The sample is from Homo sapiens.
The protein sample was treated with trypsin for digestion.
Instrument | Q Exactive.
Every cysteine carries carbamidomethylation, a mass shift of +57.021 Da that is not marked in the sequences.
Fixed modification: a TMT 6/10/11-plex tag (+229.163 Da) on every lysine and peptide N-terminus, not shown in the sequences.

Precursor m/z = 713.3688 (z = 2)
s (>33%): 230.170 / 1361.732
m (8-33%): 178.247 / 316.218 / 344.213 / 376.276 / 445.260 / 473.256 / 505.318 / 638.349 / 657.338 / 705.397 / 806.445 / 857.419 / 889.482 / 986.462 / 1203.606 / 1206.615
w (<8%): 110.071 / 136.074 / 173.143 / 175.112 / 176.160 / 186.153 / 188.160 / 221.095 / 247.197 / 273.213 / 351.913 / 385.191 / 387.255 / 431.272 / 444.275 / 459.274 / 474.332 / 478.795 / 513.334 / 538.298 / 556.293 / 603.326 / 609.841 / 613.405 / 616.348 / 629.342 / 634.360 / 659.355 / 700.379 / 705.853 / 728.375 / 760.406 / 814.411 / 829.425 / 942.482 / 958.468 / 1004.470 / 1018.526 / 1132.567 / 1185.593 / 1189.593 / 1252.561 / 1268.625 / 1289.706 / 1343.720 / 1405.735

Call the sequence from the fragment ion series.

Neutral precursor mass: 1424.723 Da, from m/z 713.3688 at charge 2+.

The y ladder begins at 19.018 (water plus a proton) and is read from the C-terminus:
y1 376.276: +357.258 = K(+229.16)
y2 505.318: +129.042 = E
y3 634.360: +129.042 = E
y4 705.397: +71.037 = A
y5 806.445: +101.048 = T
MH+ exceeds the last y ion by 619.29, corresponding to a gap, not read here

The b-ion series, read from the N-terminus, with a start of 1.007 (one proton):
b1 344.213: +343.206 = N with the terminal +229.16
b2 473.256: +129.043 = E

From b 473.256, y 806.445 and the neutral mass: 147.04 = M(+15.99)

It matches NEM(+15.99)TAEEK, which is 1424.722 Da by calculation.

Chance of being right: 0.99
Ions assigned: y1 at 376.28; y2 at 505.32; y3 at 634.36; y4 at 705.40; y5 at 806.45; b1 at 344.21; b2 at 473.26; y3-H2O at 616.35; y6-CH4SO at 889.48; y7-CH4SO at 1018.53; b3-CH4SO at 556.29; b4-CH4SO at 657.34; b5-CH4SO at 728.38; b6-CH4SO at 857.42; b7-CH4SO at 986.46; a1 at 316.22; a2 at 445.26; whole tag at 230.17